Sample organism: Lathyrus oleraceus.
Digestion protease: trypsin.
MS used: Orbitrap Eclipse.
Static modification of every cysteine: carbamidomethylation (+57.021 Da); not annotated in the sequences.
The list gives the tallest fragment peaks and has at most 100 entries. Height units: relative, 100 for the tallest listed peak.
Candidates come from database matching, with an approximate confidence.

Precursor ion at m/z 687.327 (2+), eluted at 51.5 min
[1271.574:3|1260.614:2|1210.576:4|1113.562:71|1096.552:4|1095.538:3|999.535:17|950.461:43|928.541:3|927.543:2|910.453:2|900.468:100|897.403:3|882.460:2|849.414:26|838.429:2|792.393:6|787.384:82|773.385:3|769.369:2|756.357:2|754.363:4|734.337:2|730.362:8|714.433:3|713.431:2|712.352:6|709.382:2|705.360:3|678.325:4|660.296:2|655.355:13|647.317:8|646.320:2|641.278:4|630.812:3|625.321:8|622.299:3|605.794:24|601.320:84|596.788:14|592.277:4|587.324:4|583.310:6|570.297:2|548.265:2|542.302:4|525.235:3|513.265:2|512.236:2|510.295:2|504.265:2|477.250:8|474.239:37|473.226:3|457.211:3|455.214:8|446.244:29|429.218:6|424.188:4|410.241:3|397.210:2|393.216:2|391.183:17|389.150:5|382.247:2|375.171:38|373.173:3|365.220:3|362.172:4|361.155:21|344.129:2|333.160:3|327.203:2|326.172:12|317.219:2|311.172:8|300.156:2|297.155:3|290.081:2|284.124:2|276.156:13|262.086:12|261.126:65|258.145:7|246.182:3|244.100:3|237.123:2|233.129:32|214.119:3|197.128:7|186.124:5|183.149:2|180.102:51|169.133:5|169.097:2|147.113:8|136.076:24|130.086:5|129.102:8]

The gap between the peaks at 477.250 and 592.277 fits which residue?
The two peaks differ by 115.027; this matches aspartate (D), residue mass 115.027.

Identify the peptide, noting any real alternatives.
YPYTGSLDCAVK [0.99]

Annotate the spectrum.
147.113 y1, 246.182 y2, 317.219 y3, 477.250 y4, 592.277 y5, 705.360 y6, 792.393 y7, 849.414 y8, 950.461 y9, 1210.576 y11, 605.794 y11^2, 261.126 b2, 424.188 b3, 525.235 b4, 897.403 b8, 129.102 y1-H2O, 130.086 y1-NH3, 548.265 y10-H2O^2, 596.788 y11-H2O^2, 233.129 a2, 678.325 p-H2O^2, 258.145 internal GSL, 362.172 internal PYT, 373.173 internal GSLD, 389.150 internal LDC, 136.076 immonium Y

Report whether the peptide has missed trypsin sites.
Missed sites: 0.

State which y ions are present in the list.
y1, y2, y3, y4, y5, y6, y7, y8, y9 and y11.